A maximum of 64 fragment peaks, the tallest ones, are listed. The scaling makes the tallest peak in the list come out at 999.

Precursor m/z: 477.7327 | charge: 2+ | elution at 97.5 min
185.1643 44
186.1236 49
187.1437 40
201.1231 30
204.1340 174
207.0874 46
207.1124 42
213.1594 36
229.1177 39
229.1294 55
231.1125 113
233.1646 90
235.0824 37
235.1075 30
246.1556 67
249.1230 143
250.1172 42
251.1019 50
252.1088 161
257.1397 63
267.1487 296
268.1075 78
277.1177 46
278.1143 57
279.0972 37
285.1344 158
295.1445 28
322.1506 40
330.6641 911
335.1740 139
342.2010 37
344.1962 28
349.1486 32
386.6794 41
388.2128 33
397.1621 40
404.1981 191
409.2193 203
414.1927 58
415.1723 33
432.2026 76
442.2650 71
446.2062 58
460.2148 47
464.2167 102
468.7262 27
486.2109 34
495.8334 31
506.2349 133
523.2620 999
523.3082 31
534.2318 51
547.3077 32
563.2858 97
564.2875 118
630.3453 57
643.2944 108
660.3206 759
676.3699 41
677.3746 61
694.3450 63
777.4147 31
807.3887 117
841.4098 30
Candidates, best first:
1. FFHNYAR, probability 99%
Modifications: none
Molecular formula: C46H59N13O10
Protein: Acetylornithine aminotransferase (argD, P59316)
Termini: one end was not made by the enzyme
Identified fragments:
185.1643 44 ?
186.1236 49 ?
187.1437 40 ?
201.1231 30 ?
204.1340 174 ?
207.0874 46 ?
207.1124 42 YA-28 internal
213.1594 36 ?
229.1177 39 ?
229.1294 55 y2-17
231.1125 113 ?
233.1646 90 ?
235.0824 37 ?
235.1075 30 YA internal
246.1556 67 y2
249.1230 143 ?
250.1172 42 NY-28 internal
251.1019 50 ?
252.1088 161 HN internal
257.1397 63 FH-28 internal
267.1487 296 a2
268.1075 78 ?
277.1177 46 ?
278.1143 57 NY internal
279.0972 37 ?
285.1344 158 FH internal
295.1445 28 b2
322.1506 40 y5-17^2
330.6641 911 y5^2
335.1740 139 ?
342.2010 37 ?
344.1962 28 ?
349.1486 32 NYA internal
386.6794 41 ?
388.2128 33 ?
397.1621 40 ?
404.1981 191 y6^2
409.2193 203 y3
414.1927 58 b3-18
415.1723 33 HNY internal
432.2026 76 b3
442.2650 71 ?
446.2062 58 ?
460.2148 47 ?
464.2167 102 ?
468.7262 27 p-18^2
486.2109 34 HNYA internal
495.8334 31 ?
506.2349 133 y4-17
523.2620 999 y4
523.3082 31 ?
534.2318 51 ?
547.3077 32 ?
563.2858 97 ?
564.2875 118 ?
630.3453 57 ?
643.2944 108 y5-17
660.3206 759 y5
676.3699 41 ?
677.3746 61 ?
694.3450 63 ?
777.4147 31 ?
807.3887 117 y6
841.4098 30 ?

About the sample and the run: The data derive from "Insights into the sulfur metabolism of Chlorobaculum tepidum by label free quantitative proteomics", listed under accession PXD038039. Material from Chlorobaculum tepidum TLS was analysed. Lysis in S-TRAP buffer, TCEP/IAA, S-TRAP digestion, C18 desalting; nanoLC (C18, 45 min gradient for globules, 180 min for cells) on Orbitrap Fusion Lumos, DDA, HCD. Conditions of this sample: material: whole cell lysate; time: 40 hours post incubation. Proteolytic enzyme: trypsin. Fragmentation method: HCD.